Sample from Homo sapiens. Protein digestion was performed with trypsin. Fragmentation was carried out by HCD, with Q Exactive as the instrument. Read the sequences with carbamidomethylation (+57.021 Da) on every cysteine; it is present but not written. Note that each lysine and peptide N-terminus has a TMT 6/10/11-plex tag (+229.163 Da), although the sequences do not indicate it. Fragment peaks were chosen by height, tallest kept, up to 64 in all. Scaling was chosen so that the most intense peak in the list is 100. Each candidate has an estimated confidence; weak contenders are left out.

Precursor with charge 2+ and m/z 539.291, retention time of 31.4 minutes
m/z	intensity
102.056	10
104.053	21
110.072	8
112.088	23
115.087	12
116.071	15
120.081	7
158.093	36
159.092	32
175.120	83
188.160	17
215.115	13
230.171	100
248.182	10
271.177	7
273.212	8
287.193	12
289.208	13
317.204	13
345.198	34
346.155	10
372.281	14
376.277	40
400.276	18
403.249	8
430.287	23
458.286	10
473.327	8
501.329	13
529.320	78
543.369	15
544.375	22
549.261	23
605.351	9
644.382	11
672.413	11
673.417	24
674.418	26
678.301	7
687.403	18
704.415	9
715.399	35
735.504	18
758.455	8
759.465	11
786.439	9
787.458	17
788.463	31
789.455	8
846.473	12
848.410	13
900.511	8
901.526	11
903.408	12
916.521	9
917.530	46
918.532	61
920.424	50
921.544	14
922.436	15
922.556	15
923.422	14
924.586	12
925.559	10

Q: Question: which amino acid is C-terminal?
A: Arginine (R).

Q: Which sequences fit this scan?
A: GLEWMGR (prob. 98%)

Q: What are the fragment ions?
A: cleaved tag (230.171), y(1) (175.120), b(3) (529.320), y(1)-NH3 (158.093), b(4) (715.399), Imm-W (159.092), Imm-R-NH3 (112.088), y(4) (549.261), Imm-M (104.053), b(2) (400.276), a(4) (687.403), a(2) (372.281), y(2)-NH3 (215.115), a(3) (501.329), b(1) (287.193), y(3)-NH3 (346.155), Imm-E (102.056), y(5) (678.301)

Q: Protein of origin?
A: Immunoglobulin heavy variable 5-10-1 (IGHV5-10-1, A0A0J9YXX1), residues 63 to 69.

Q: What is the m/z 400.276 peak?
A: m/z 400.276 is b(2): the first 2 residues (GL), charge 1+.

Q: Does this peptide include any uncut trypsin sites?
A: None present.